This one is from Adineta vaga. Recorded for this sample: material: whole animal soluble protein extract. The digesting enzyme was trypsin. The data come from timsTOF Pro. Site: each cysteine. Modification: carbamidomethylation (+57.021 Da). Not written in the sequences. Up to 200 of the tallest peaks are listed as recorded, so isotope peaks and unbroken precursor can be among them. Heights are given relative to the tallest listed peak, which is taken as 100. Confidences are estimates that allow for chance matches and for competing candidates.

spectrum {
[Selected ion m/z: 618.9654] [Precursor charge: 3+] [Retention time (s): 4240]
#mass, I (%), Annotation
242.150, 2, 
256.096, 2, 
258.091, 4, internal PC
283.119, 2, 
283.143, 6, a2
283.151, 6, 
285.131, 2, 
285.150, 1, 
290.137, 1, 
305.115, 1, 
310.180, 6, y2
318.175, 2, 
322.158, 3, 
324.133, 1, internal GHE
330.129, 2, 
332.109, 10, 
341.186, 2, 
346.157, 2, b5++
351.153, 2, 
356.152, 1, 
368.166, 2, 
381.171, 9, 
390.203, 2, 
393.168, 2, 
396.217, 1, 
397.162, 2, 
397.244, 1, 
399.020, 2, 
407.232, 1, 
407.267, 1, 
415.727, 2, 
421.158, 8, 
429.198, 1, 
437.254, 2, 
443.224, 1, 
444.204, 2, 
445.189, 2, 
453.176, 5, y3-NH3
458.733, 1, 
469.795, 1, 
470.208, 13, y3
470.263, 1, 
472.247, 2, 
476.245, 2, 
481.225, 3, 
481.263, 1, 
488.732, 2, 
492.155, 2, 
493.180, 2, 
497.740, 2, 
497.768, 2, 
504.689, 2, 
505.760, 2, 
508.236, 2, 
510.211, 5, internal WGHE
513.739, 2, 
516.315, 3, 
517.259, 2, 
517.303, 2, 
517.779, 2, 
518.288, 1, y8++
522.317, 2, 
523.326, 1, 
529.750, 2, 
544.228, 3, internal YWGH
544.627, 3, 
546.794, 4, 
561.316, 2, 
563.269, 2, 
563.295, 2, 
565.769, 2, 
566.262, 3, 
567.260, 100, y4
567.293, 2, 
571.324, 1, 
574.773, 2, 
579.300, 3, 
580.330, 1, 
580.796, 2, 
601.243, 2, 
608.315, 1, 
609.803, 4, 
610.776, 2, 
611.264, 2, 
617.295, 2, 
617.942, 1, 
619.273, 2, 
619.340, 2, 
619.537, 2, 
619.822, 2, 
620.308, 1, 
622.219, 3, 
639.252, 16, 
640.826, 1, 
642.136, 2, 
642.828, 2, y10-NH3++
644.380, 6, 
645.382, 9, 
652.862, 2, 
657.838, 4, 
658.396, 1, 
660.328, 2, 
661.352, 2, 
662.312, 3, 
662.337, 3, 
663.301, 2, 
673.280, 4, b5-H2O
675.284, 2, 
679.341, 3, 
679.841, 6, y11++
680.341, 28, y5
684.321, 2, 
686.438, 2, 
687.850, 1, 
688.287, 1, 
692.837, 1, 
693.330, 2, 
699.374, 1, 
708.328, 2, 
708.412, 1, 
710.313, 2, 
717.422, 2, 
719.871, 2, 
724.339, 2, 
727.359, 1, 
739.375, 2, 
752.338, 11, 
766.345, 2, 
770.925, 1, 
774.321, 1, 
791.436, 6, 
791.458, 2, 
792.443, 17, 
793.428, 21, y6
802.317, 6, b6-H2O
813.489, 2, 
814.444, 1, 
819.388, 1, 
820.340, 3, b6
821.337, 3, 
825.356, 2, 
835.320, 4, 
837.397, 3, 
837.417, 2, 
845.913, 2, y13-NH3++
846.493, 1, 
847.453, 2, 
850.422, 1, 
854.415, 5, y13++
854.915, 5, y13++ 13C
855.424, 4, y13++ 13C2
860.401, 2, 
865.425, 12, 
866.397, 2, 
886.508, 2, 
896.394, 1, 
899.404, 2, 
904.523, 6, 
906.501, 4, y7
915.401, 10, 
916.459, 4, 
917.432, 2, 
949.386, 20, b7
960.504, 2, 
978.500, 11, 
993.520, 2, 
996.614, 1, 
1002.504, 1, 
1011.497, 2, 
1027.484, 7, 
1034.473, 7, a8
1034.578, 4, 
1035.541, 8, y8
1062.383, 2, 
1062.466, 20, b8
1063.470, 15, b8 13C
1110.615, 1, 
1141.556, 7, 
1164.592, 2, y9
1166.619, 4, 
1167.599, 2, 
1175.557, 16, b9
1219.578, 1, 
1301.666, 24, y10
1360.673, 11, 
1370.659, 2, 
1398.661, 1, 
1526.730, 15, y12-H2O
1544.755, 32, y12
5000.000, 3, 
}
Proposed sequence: FYWGHEEILLPCYK, probability 50%; FYWGHEEILIPCYK, probability 50%
These differ only by I and L, which have the same mass.